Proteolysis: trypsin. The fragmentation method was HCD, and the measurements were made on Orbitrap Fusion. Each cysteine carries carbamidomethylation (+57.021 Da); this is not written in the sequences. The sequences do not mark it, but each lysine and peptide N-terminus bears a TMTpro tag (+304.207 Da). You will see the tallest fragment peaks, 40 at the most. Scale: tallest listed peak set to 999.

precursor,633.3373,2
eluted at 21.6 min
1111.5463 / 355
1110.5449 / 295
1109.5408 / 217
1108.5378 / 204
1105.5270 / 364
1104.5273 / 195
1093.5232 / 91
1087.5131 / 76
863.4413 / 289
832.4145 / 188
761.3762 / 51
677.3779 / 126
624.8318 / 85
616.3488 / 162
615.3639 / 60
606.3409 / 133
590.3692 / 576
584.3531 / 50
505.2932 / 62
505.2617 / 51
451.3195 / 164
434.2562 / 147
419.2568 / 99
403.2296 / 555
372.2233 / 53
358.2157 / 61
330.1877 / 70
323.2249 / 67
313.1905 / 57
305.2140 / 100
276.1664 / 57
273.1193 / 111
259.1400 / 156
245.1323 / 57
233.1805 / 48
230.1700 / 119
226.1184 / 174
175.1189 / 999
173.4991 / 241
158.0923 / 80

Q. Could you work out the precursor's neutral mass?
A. Mass (neutral) 1264.660 Da, computed as (m/z − 1.00728) × 2.

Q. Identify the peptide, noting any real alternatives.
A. EATAADIDR (99%)

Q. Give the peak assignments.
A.
175.1189,y1
403.2296,y3
761.3762,y7
832.4145,y8
434.2562,b1
505.2932,b2
606.3409,b3
677.3779,b4
863.4413,b6
158.0923,y1-NH3
273.1193,y2-NH3
305.2140,whole tag

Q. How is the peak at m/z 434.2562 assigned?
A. The ion b1 gives the peak at m/z 434.2562; it corresponds to the first residue (E), charge 1+.

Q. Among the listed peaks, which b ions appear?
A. b1, b2, b3, b4 and b6.